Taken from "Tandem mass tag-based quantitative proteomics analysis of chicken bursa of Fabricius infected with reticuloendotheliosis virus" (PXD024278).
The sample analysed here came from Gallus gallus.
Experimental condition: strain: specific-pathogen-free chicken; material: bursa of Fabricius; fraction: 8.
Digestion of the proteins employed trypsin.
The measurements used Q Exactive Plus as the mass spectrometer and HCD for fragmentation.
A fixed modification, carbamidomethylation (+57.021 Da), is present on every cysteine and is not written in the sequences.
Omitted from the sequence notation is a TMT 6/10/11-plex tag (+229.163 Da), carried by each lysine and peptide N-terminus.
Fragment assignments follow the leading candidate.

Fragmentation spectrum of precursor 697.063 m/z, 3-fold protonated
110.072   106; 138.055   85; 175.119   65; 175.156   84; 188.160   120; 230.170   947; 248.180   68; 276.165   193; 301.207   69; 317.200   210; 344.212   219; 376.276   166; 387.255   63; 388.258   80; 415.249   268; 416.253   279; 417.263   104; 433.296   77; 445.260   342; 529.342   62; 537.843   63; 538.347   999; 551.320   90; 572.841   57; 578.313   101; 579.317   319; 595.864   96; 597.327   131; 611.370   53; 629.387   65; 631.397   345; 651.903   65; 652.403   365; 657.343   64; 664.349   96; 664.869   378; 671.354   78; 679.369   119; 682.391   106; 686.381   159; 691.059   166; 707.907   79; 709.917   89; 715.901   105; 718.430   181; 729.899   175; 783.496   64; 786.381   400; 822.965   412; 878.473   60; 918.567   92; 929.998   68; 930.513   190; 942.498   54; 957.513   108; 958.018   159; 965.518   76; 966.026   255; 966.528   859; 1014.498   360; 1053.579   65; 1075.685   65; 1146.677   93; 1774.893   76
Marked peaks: 376.276 = y1 +K; 433.296 = y2 +G; 631.397 = y4 +PT; 718.430 = y5 +S; 1075.685 = y6 +K; 538.347 = y6²⁺; 595.864 = y7²⁺ +D; 652.403 = y8²⁺ +L; 709.917 = y9²⁺ +D; 822.965 = y11²⁺ +PE; 317.200 = b1 +S; 445.260 = b2 +Q; 671.354 = b4 +PE; 786.381 = b5 +D; 1014.498 = b7 +LD; 686.381 = b8²⁺ +K; 729.899 = b9²⁺ +S; 529.342 = y6-H2O²⁺; 878.473 = y12-NH3²⁺; 417.263 = a2; 691.059 = parent-H2O³⁺; 230.170 = tag ion
Ranked matches:
  SQPEDLDKSPTGK, firm, 99%
Modified residues: only the fixed ones | Elemental formula: C82[13C]12H156N19[15N]3O30 | Calculated monoisotopic mass: 2088.1671 Da | Matched intensity: 50% | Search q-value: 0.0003 | Source protein: KIAA1217 (KIAA1217, A0A8V0XQ45) | Location: 1629-1641 | Neutral mass: 2088.167 Da